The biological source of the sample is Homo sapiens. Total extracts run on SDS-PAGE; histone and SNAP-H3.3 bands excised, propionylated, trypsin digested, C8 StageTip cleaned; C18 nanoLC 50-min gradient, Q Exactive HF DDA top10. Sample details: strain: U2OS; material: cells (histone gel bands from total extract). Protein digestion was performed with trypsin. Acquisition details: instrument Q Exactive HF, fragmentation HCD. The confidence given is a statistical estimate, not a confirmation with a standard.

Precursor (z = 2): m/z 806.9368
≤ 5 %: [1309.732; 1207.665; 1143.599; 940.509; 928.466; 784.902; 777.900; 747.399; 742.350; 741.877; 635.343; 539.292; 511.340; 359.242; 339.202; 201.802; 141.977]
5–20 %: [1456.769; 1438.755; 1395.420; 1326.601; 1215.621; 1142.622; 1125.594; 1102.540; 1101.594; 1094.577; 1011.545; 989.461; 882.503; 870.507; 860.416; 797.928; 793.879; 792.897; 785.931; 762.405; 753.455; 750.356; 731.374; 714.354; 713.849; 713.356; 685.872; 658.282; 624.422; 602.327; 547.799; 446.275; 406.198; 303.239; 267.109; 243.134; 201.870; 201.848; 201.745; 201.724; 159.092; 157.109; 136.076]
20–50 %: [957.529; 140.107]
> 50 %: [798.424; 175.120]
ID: RLQLLEEENK(prop)ER 0.90
Modifications: propionylation on K10
Molecular formula: C68H117N21O24
Theoretical neutral mass: 1611.8580 Da
Explained intensity: 51%
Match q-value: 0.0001
Protein match: Mitochondrial fission factor (MFF, Q9GZY8)
Protein's organism: Homo sapiens
Order not shown by the fragments: L2-Q3
Peak assignments:
175.12  y1
602.33  y4
731.37  y5
860.42  y6
989.46  y7
1102.54  y8
1215.62  y9
1456.77  y11
511.34  b4
624.42  b5
753.46  b6
882.50  b7
1011.55  b8
1125.59  b9
1309.73  b10
1438.76  b11
157.11  y1-18
713.36  y5-18
714.35  y5-17
797.93  parent-18(2+)
798.42  parent-17(2+)
243.13  int(LE)